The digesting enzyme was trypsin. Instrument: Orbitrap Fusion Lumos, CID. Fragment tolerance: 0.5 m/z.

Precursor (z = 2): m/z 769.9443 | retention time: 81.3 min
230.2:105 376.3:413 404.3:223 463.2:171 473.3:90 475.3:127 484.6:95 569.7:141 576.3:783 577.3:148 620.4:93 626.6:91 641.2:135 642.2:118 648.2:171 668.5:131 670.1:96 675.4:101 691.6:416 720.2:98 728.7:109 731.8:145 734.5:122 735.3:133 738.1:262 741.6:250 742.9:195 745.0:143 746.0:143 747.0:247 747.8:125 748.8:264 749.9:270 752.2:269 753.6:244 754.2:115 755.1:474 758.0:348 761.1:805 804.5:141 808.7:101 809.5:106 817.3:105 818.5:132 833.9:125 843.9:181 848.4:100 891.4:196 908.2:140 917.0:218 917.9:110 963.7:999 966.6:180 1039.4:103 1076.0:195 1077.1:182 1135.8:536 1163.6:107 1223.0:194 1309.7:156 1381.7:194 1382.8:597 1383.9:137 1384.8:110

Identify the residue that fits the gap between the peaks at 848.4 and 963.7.
The residue mass of aspartate (D) is 115.0, which matches the gap of 115.3.

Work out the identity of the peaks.
y2 at 463.2, y3 at 576.3, y4 at 691.6, y5 at 804.5, y6 at 891.4, y8 at 1135.8, y9 at 1223.0, b2 at 404.3, b5 at 735.3, b6 at 848.4, b7 at 963.7, b9 at 1163.6, a3 at 473.3, a4 at 620.4, y1 or a2 at 376.3, p-18(2+) at 761.1, y3 iso1 at 577.3

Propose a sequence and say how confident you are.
{"[+229.1629]-SSPFSLDLSK[+229.1629]": "very strong"}

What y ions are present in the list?
y2, y3, y4, y5, y6, y8 and y9.

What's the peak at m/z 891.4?
Ion y6 is the peak at m/z 891.4: the last 6 residues (SLDLSK), charge 1+.

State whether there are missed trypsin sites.
None.

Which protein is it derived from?
Complement C4-A (C4A, P0C0L4), residues 364 to 373; the same sequence is also encoded elsewhere (other genes: 1).